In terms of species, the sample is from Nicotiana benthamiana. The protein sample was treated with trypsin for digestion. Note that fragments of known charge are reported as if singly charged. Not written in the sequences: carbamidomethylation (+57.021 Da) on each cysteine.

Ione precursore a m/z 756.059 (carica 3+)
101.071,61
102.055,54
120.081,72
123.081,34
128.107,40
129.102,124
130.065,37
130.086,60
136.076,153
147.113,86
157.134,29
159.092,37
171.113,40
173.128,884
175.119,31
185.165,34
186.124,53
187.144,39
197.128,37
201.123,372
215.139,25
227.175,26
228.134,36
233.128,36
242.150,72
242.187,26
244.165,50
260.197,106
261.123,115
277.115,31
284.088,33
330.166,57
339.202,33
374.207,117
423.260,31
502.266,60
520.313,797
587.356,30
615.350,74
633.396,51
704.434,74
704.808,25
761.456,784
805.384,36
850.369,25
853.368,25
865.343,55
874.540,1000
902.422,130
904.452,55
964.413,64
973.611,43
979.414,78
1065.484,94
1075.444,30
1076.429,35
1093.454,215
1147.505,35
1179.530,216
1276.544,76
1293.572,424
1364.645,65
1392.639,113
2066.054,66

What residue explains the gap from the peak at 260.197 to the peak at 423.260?
They sit 163.063 apart, and that matches tyrosine (Y) (residue mass 163.063).

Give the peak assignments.
874.540 y8+
173.128 a2+
520.313 y4+
761.456 y7+
1293.572 b11+
201.123 b2+
1179.530 b10+
136.076 imm Y
902.422 b8+
129.102 y1-H2O+
374.207 internal-LPY
261.123 internal-PY
1392.639 b12+
260.197 y2+
1065.484 b9+
147.113 y1+
1276.544 b11-NH3+
704.434 y6+
242.150 internal-IGA
2066.054 y18+
1364.645 a12+
130.086 y1-NH3+
330.166 b3+
633.396 y5+
973.611 y9+
171.113 internal-IG
233.128 internal-PY-CO
339.202 internal-GALP
423.260 y3+
242.187 y2-H2O+

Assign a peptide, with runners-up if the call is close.
* TVQ[+0.9840]VDRSDYNNVIGALPYLK, very strong, 99%

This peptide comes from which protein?
50S ribosomal protein L35 (LOC104246457, A0A1U7YMV5, Nicotiana sylvestris), residues 131 to 150; the same sequence is also encoded elsewhere (other genes: 1).

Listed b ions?
b2, b3, b8, b9, b10, b11 and b12.